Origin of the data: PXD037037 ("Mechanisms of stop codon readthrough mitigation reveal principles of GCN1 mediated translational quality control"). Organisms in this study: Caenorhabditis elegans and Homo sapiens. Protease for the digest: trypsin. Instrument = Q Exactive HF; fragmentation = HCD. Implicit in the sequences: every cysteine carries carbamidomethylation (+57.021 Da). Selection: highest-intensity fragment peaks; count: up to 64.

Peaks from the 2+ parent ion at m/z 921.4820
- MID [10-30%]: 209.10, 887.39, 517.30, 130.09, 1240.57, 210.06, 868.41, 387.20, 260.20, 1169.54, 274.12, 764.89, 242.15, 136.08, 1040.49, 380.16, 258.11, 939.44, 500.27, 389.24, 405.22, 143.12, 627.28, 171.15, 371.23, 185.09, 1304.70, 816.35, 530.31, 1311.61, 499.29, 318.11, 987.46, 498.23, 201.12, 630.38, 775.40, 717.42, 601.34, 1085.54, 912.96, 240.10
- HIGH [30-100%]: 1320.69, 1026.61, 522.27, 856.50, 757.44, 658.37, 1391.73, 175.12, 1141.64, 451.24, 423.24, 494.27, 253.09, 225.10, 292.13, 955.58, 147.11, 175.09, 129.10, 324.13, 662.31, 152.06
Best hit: no confident match